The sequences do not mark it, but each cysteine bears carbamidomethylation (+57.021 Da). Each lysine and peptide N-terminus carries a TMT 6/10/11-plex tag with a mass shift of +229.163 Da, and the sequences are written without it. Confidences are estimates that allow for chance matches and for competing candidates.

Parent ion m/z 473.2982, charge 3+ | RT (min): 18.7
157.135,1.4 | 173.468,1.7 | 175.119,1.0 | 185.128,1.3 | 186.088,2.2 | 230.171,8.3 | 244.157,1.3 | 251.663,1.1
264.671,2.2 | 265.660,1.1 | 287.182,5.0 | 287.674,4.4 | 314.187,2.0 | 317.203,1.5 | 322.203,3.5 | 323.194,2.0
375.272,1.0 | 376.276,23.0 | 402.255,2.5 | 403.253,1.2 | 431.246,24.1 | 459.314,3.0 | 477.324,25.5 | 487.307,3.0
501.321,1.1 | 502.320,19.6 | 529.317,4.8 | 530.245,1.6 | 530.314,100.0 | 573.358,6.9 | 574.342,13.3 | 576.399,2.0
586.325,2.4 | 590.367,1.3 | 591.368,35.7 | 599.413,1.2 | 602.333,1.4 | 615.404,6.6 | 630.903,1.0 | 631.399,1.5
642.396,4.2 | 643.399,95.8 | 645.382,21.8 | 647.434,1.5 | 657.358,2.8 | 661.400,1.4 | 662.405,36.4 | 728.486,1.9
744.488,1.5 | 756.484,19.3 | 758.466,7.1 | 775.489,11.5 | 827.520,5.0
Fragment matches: y_1 +K (376.276) | y_2 +T (477.324) | y_3 +N (591.368) | y_4 +A (662.405) | y_5 +I (775.489) | b_1 +S (317.203) | b_2 +N (431.246) | b_3 +V (530.314) | b_4 +L (643.399) | b_5 +I (756.484) | b_6 +A (827.520) | y_2-H2O (459.314) | y_3-H2O (573.358) | y_3-NH3 (574.342) | y_3-H2O++ (287.182) | y_3-NH3++ (287.674) | y_4-NH3 (645.382) | y_4-NH3++ (323.194) | y_5-NH3 (758.466) | a_2 (403.253) | a_3 (502.320) | a_4 (615.404) | a_5 (728.486) | internal IA-CO (157.135) | internal IA (185.128) | internal AN (186.088) | cleaved tag (230.171)
Match: SNVLIANTK
Estimated confidence: almost certain, 99%
Calculated mass: 1416.8706 Da | Explained intensity: 91% | Backbone bonds with an ion: 8 of 8 | Peptide ends: one end was not made by the enzyme | Order not fixed by the main ion series: none

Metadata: Material from Chlamydomonas reinhardtii was analysed. Experimental condition: material: extracellular vesicles from culture medium. Digestion was done with trypsin. The instrument was Orbitrap Fusion, and the fragmentation method was HCD.